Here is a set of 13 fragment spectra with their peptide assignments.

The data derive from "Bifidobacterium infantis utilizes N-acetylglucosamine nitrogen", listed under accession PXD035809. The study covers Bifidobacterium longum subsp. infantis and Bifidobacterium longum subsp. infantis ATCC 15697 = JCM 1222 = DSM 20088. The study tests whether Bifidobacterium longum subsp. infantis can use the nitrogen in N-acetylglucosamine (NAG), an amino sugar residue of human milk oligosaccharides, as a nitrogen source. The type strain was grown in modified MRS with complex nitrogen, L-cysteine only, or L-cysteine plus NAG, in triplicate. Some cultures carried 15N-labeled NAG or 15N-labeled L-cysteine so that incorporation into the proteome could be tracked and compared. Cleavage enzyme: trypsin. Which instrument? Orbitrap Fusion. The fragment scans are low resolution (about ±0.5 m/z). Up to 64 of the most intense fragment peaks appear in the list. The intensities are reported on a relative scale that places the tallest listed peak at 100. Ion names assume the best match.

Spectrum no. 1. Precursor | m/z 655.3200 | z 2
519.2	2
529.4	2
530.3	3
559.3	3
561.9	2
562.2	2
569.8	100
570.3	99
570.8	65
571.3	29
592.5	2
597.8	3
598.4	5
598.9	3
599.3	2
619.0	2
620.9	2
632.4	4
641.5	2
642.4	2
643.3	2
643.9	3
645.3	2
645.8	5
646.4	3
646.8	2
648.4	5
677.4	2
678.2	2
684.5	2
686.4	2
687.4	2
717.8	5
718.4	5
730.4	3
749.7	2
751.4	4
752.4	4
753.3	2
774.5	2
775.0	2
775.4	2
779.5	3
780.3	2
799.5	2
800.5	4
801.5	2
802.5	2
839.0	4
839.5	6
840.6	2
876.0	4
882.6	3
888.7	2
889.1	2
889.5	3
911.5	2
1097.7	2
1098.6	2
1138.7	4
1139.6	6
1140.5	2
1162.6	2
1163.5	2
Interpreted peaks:
632.4: y5
779.5: y6 +F
1138.7: y9 +PMM
569.8: y9(2+)
530.3: b5
677.4: b6 +F
780.3: y6 M+1
Sequence: AVPMMFDEIQK isolated at M+1
ID confidence: fairly confident, 90%
Calculated monoisotopic mass: 1307.6254 Da
Backbone bonds with an ion: 3 of 10
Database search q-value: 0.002
Protein match: Arginine--tRNA ligase (argS, B7GNM0)
Position in protein: 277-287

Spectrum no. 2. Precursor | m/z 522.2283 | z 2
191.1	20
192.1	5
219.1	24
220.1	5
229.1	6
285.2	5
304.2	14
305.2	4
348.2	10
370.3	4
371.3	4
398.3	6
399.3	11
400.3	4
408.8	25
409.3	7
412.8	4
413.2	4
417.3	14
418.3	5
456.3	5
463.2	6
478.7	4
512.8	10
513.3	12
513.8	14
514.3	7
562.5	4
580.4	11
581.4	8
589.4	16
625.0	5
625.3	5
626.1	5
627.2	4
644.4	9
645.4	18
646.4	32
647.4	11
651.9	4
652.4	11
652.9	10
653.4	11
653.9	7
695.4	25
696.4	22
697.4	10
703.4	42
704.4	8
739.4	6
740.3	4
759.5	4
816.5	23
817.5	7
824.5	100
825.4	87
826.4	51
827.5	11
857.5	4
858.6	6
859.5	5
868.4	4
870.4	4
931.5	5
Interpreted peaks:
304.2: y2 +ER
417.3: y3 +L
580.4: y4 +Y
695.4: y5 +D
824.5: y6 +E
412.8: y6(2+)
219.1: b2 +SM
348.2: b3 +E
463.2: b4 +D
739.4: b6 +YL
868.4: b7 +E
399.3: y3-18
191.1: a2
512.8: precursor-18(2+)
418.3: y3 M+1
Sequence: SMEDYLER isolated at M+1
ID confidence: confident, 99%
Calculated monoisotopic mass: 1041.4437 Da
Backbone bonds with an ion: 6 of 7
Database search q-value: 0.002
Protein match: Alpha-1,4 glucan phosphorylase (Blon_0070, B7GSM2)
Position in protein: 825-832

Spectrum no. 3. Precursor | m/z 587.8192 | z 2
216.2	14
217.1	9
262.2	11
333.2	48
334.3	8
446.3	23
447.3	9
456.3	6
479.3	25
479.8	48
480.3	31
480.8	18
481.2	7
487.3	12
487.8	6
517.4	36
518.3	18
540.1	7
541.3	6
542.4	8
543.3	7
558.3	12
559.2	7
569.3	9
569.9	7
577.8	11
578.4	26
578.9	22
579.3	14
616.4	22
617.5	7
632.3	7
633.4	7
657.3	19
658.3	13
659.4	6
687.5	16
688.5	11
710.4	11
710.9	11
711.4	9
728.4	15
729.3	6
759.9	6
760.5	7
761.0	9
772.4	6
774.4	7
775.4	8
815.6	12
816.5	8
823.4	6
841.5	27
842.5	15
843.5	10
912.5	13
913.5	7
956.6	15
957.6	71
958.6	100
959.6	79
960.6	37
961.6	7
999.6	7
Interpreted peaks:
262.2: y2 +SR
333.2: y3 +A
446.3: y4 +I
517.4: y5 +A
616.4: y6 +V
687.5: y7 +A
815.6: y8 +Q
487.3: b5
558.3: b6 +A
657.3: b7 +V
728.4: b8 +A
841.5: b9 +I
912.5: b10 +A
999.6: b11 +S
710.4: b8-18
823.4: b9-18
578.4: precursor-18(2+)
447.3: y4 M+1
617.5: y6 M+1
729.3: b8 M+1
816.5: y8 M+1
842.5: b9 M+1
913.5: b10 M+1
Sequence: GTAEQAVAIASR isolated at M+1
ID confidence: fairly confident, 90%
Calculated monoisotopic mass: 1172.6149 Da
Backbone bonds with an ion: 8 of 11
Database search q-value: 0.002
Protein match: Restriction endonuclease type II-like domain-containing protein (Blon_2264, B7GNG6)
Position in protein: 296-307

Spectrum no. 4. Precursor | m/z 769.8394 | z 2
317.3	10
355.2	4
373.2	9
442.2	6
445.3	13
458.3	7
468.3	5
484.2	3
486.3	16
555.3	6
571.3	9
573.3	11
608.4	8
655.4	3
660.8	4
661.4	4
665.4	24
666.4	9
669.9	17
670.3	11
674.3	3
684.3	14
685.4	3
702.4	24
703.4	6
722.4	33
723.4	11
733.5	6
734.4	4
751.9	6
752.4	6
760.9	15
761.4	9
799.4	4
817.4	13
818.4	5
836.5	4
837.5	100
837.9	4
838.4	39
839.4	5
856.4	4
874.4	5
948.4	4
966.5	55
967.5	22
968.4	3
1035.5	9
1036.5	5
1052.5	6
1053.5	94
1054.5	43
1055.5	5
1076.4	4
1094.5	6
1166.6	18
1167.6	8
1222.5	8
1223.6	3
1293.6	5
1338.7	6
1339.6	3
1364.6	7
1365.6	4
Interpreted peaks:
317.3: y3 +AAR
445.3: y4 +Q
608.4: y5 +Y
665.4: y6 +G
722.4: y7 +G
837.5: y8 +N[Deamidated]
966.5: y9 +E
1053.5: y10 +S
1166.6: y11 +L
1338.7: y13 +GD
669.9: y13(2+)
373.2: b4
486.3: b5 +L
573.3: b6 +S
702.4: b7 +E
817.4: b8 +N[Deamidated]
874.4: b9 +G
1094.5: b11 +GY
1222.5: b12 +Q
1293.6: b13 +A
1364.6: b14 +A
948.4: y9-18
1035.5: y10-18
355.2: b4-18
468.3: b5-18
555.3: b6-18
684.3: b7-18
799.4: b8-18
856.4: b9-18
1076.4: b11-18
458.3: a5
674.3: a7
760.9: precursor-18(2+)
666.4: y6 M+1
685.4: b7-18 M+1
703.4: b7 M+1
723.4: y7 M+1
818.4: b8 M+1
967.5: y9 M+1
1054.5: y10 M+1
1167.6: y11 M+1
1223.6: b12 M+1
1339.6: y13 M+1
1365.6: b14 M+1
Sequence: AEGDLSEN[Deamidated]GGYQAAR
ID confidence: confident, 99%
Calculated monoisotopic mass: 1537.6645 Da
Backbone bonds with an ion: 12 of 14
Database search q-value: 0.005
Protein match: Transcription elongation factor GreA (greA, B7GTE2)
Position in protein: 41-55

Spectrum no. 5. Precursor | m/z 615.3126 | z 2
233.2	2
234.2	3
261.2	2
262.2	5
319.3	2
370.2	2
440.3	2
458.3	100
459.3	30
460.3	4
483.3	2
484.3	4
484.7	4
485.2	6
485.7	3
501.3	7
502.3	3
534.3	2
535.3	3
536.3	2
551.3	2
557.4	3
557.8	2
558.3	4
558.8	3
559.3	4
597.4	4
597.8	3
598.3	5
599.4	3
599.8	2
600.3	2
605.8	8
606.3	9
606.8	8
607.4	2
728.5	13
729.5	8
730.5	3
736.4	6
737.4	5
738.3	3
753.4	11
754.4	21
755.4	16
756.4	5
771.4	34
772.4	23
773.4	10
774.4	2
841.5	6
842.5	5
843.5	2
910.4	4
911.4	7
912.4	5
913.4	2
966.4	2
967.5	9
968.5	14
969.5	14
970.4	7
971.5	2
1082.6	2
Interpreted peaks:
262.2: y2 +DK
458.3: y4 +PV
557.4: y5 +V
728.5: y7 +NG
841.5: y8 +L
969.5: y9 +Q
501.3: b5
771.4: b8 +NGV
967.5: b10 +PV
1082.6: b11 +D
440.3: y4-18
370.2: b4-18
483.3: b5-18
484.3: b5-17
598.3: b6-17
753.4: b8-18
754.4: b8-17
605.8: precursor-18(2+)
459.3: y4 M+1
729.5: y7 M+1
970.4: y9 M+1
Sequence: DGSQLNGVPVDK isolated at M+1
ID confidence: confident, 98%
Calculated monoisotopic mass: 1227.6095 Da
Backbone bonds with an ion: 7 of 11
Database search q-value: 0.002
Protein match: Threonine--tRNA ligase (thrS, B7GR13)
Position in protein: 639-650

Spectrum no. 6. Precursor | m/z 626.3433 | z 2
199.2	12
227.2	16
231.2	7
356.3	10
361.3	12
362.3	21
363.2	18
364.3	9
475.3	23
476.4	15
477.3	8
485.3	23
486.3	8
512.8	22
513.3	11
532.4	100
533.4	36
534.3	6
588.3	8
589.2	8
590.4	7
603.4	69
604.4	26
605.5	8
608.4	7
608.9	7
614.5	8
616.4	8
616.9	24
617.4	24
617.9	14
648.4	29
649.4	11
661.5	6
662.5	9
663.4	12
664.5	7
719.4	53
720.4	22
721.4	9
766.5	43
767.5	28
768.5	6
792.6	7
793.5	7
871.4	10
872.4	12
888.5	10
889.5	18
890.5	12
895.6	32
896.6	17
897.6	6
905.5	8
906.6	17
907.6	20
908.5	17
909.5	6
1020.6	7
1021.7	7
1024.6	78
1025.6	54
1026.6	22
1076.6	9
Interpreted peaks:
532.4: y4
603.4: y5 +A
766.5: y6 +Y
895.6: y7 +E
1024.6: y8 +E
512.8: y8(2+)
227.2: b2 +LI
356.3: b3 +E
485.3: b4 +E
648.4: b5 +Y
719.4: b6 +A
1076.6: b9 +PLF
199.2: a2
616.9: precursor-18(2+)
486.3: b4 M+1
533.4: y4 M+1
604.4: y5 M+1
649.4: b5 M+1
720.4: b6 M+1
896.6: y7 M+1
1025.6: y8 M+1
Sequence: LIEEYAPLFR isolated at M+1
ID confidence: confident, 99%
Calculated monoisotopic mass: 1249.6707 Da
Backbone bonds with an ion: 6 of 9
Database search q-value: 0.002
Protein match: beta-N-acetylhexosaminidase (Blon_0732, B7GPV6)
Position in protein: 273-282

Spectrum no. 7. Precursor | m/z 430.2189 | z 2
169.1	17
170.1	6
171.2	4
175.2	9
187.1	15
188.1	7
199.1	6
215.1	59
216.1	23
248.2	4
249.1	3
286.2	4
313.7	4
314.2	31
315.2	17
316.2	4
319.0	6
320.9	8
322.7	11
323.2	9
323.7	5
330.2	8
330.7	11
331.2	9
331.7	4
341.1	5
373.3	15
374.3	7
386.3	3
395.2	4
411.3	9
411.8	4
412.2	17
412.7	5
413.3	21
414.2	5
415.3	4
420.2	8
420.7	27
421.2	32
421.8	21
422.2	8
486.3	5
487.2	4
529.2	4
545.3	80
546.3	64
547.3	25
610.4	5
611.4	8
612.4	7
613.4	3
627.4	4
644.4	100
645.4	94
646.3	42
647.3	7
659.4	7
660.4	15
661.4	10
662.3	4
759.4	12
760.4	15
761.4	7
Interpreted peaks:
175.2: y1 +R
373.3: y3 +PT
545.3: y5 +DG
644.4: y6 +V
322.7: y6(2+)
759.4: y7 +D
215.1: b2 +VD
314.2: b3 +V
486.3: b5 +DG
413.3: y4-17
627.4: y6-17
411.3: b4-18
187.1: a2
286.2: a3
420.7: precursor-18(2+)
414.2: y4-17 M+1
Sequence: VDVDGPTR isolated at M+1
ID confidence: confident, 99%
Calculated monoisotopic mass: 857.4243 Da
Backbone bonds with an ion: 5 of 7
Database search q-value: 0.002
Protein match: Inosine/uridine-preferring nucleoside hydrolase (Blon_2007, B7GUC8)
Position in protein: 267-274

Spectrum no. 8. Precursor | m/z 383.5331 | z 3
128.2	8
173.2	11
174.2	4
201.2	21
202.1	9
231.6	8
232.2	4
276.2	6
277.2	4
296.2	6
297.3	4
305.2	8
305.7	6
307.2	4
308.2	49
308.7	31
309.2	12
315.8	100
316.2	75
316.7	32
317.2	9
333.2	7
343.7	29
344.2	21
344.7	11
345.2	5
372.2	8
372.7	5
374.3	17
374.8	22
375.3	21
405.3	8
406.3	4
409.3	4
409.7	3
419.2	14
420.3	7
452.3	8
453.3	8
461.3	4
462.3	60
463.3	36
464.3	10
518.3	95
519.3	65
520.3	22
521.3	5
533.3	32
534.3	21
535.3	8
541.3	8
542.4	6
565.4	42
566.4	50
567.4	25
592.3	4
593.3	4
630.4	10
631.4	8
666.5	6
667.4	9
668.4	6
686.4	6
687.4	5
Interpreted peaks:
405.3: y3 +ETR
462.3: y4 +G
533.3: y5 +A
630.4: y6 +P
315.8: y6(2+)
419.2: b3 +RFD
518.3: b4 +V
308.2: b5(2+) +P
686.4: b6 +A
343.7: b6(2+)
372.2: b7(2+) +G
Sequence: RFDVPAGETR isolated at M+1
ID confidence: confident, 99%
Calculated monoisotopic mass: 1146.5782 Da
Backbone bonds with an ion: 5 of 9
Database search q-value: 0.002
Protein match: Beta-galactosidase (Blon_2334, B7GNN6)
Position in protein: 667-676

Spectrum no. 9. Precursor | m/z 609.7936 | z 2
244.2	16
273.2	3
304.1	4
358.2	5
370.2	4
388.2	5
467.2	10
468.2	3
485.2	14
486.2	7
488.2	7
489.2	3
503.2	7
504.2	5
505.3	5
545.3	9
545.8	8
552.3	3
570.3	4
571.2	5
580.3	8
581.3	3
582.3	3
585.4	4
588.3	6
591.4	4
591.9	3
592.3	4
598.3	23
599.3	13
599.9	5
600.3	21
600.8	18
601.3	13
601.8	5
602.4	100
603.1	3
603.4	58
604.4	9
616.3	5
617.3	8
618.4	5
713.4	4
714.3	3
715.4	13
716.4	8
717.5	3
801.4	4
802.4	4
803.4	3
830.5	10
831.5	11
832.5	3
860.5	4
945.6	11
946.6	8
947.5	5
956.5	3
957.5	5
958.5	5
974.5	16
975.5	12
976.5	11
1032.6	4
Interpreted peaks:
244.2: y2 +PK
602.4: y5 +PFN
715.4: y6 +I
830.5: y7 +D
945.6: y8 +D
1032.6: y9 +S
545.3: y10(2+) +G
273.2: b4
388.2: b5 +D
503.2: b6 +D
616.3: b7 +I
713.4: b8 +P
860.5: b9 +F
974.5: b10 +N
585.4: y5-17
370.2: b5-18
485.2: b6-18
598.3: b7-18
956.5: b10-18
957.5: b10-17
600.3: precursor-18(2+)
716.4: y6 M+1
946.6: y8 M+1
975.5: b10 M+1
Sequence: GAGSDDIPFNPK isolated at M+1
ID confidence: confident, 99%
Calculated monoisotopic mass: 1216.5724 Da
Backbone bonds with an ion: 9 of 11
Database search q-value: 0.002
Protein match: Binding-protein-dependent transport systems inner membrane component (Blon_2342, B7GNP4)
Position in protein: 13-24

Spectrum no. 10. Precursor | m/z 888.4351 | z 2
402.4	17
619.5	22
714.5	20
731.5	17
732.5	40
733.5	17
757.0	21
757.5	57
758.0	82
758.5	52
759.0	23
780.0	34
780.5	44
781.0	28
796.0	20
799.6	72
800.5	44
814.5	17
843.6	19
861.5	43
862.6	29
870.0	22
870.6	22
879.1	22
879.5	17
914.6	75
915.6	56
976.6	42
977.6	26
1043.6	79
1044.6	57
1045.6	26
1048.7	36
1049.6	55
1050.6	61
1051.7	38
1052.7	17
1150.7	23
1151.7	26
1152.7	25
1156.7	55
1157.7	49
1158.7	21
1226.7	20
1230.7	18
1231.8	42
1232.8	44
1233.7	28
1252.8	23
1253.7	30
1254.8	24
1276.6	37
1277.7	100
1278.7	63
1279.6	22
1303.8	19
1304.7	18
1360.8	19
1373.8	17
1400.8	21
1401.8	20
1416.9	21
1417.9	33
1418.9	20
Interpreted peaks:
402.4: y4
799.6: y7 +PWN
914.6: y8 +D
1043.6: y9 +E
1156.7: y10 +L
1303.8: y11 +F
1360.8: y12 +G
731.5: y13(2+) +T
796.0: y14(2+) +E
619.5: b6
732.5: b7 +L
861.5: b8 +E
976.6: b9 +D
1373.8: b12 +PWN
714.5: b7-18
843.6: b8-18
879.1: precursor-18(2+)
733.5: b7 M+1
800.5: y7 M+1
862.6: b8 M+1
915.6: y8 M+1
977.6: b9 M+1
1044.6: y9 M+1
1157.7: y10 M+1
1304.7: y11 M+1
Sequence: AIETGFLEDPWNGPTK isolated at M+1
ID confidence: confident, 99%
Calculated monoisotopic mass: 1773.8574 Da
Backbone bonds with an ion: 9 of 15
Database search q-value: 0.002
Protein match: Argininosuccinate synthase (argG, B7GTP0)
Position in protein: 186-201

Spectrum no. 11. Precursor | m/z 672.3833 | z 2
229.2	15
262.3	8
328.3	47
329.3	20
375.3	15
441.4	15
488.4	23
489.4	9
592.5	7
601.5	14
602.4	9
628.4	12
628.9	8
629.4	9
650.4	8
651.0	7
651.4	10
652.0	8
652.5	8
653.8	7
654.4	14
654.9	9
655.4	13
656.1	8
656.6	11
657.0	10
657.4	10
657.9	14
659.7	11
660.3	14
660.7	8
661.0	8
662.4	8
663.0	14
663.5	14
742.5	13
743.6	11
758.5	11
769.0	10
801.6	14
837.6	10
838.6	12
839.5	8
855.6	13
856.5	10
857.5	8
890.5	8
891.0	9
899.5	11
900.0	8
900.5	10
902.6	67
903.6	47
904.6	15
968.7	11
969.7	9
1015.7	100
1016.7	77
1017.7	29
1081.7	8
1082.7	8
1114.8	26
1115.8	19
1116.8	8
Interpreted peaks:
262.3: y2 +DK
375.3: y3 +L
488.4: y4 +L
601.5: y5 +L
801.6: y7 +EA
902.6: y8 +T
1015.7: y9 +I
1114.8: y10 +V
229.2: b2 +NN
328.3: b3 +V
441.4: b4 +I
742.5: b7 +TEA
855.6: b8 +L
968.7: b9 +L
1081.7: b10 +L
654.4: b6-17
837.6: b8-18
838.6: b8-17
663.0: precursor-18(2+)
489.4: y4 M+1
839.5: b8-17 M+1
903.6: y8 M+1
969.7: b9 M+1
1016.7: y9 M+1
1115.8: y10 M+1
Sequence: NNVITEALLLDK isolated at M+1
ID confidence: confident, 99%
Calculated monoisotopic mass: 1341.7504 Da
Backbone bonds with an ion: 8 of 11
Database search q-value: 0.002
Protein match: Peptidase M20 (Blon_1889, B7GTQ4)
Position in protein: 441-452

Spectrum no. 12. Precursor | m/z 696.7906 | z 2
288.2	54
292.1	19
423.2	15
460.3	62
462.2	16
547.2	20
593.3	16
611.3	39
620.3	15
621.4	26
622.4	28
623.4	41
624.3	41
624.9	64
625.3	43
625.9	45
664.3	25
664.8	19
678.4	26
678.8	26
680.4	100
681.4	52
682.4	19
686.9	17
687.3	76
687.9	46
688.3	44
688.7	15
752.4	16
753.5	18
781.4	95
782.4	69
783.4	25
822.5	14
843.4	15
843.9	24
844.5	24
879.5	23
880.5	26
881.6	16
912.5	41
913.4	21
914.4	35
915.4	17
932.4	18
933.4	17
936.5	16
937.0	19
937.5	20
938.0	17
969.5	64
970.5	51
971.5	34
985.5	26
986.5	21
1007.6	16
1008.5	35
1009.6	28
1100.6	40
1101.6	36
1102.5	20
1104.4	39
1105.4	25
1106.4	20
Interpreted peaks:
288.2: y2 +LR
460.3: y4 +GD
623.4: y5 +Y
680.4: y6 +G
781.4: y7 +T
912.5: y8 +M
969.5: y9 +G
1100.6: y10 +M
624.3: y11(2+) +M[Oxidation]
292.1: b3 +SGM[Oxidation]
423.2: b4 +M
611.3: b6 +GM
932.4: b9 +TGY
1104.4: b11 +GD
462.2: b5-18
593.3: b6-18
914.4: b9-18
687.3: precursor-18(2+)
681.4: y6 M+1
913.4: y8 M+1
915.4: b9-18 M+1
970.5: y9 M+1
1105.4: b11 M+1
Sequence: SGM[Oxidation]MGMTGYGDLR isolated at M+1
ID confidence: fairly confident, 90%
Close rivals: SGMM[Oxidation]GMTGYGDLR isolated at M+1, doubtful, 5%
The fragments leave the site open.
Calculated monoisotopic mass: 1390.5679 Da
Backbone bonds with an ion: 9 of 12
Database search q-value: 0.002
Protein match: Acetate kinase (ackA, B7GSX6)
Position in protein: 272-284

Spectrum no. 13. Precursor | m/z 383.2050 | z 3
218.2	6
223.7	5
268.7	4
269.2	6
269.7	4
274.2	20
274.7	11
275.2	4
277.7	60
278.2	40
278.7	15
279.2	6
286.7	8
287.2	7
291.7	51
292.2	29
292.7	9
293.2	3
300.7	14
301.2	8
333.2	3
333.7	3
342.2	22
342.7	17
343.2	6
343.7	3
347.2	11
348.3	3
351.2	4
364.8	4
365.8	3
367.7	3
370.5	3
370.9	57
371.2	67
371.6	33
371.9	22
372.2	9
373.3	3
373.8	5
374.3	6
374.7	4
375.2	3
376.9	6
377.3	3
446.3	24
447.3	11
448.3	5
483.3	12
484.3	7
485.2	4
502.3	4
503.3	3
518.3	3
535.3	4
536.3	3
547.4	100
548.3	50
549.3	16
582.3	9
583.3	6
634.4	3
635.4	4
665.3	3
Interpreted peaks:
218.2: y2 +AK
347.2: y3 +E
446.3: y4 +V
547.4: y5 +T
274.2: y5(2+)
300.7: b5(2+)
483.3: b4-18
582.3: b5-18
291.7: b5-18(2+)
342.2: b6-18(2+)
Sequence: EKNEVTVEAK isolated at M+1
ID confidence: fairly confident, 95%
Calculated monoisotopic mass: 1145.5928 Da
Backbone bonds with an ion: 4 of 9
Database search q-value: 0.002
Protein match: Aminopeptidase N (Blon_2032, B7GUF3)
Position in protein: 90-99